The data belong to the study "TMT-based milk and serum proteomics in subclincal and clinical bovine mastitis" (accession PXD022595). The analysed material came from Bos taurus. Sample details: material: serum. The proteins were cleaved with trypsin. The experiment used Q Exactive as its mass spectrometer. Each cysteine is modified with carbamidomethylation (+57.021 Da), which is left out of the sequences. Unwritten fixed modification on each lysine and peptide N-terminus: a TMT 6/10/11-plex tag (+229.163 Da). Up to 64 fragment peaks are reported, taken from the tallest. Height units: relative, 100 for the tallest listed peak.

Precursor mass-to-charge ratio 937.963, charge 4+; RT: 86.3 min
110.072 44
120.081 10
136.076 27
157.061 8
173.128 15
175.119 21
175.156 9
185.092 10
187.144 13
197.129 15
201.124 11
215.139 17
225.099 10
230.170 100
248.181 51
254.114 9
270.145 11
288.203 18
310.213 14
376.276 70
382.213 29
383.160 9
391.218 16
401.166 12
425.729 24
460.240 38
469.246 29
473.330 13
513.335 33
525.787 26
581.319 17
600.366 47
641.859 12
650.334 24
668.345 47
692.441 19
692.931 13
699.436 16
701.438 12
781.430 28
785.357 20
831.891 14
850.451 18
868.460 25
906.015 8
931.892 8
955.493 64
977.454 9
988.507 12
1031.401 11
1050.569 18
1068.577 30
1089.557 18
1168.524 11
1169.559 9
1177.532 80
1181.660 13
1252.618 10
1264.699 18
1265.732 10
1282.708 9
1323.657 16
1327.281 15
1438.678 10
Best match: STYSLSSILTLPSSEYQSHDAYTCEVSHK
Conf.: 99%
Mods: only the fixed ones | Formula: C158[13C]8H256N38[15N]2O56S | Backbone bonds with an ion: 20 of 28 | Order taken from the database: S1-Y3, P12-E15, Y16-Q17, S18-H19, C24-E25
Ion assignments:
m/z 376.28: y1
m/z 513.34: y2
m/z 600.37: y3
m/z 699.44: y4
m/z 988.51: y6
m/z 1089.56: y7
m/z 1252.62: y8
m/z 1323.66: y9
m/z 1438.68: y10
m/z 831.89: y12++
m/z 977.45: y14++
m/z 1177.53: y18++
m/z 785.36: y18+++
m/z 581.32: b3
m/z 668.35: b4
m/z 781.43: b5
m/z 868.46: b6
m/z 955.49: b7
m/z 1068.58: b8
m/z 1181.66: b9
m/z 1282.71: b10
m/z 1168.52: y18-H2O++
m/z 650.33: b4-H2O
m/z 850.45: b6-H2O
m/z 1050.57: b8-H2O
m/z 1264.70: b10-H2O
m/z 173.13: int(SL-CO)
m/z 185.09: int(PS)
m/z 187.14: int(LT-CO)
m/z 197.13: int(LT-H2O)
m/z 201.12: int(SL)
m/z 215.14: int(LT)
m/z 225.10: int(SH)
m/z 401.17: int(PSSE)
m/z 110.07: immonium H
m/z 136.08: immonium Y
m/z 230.17: tag ion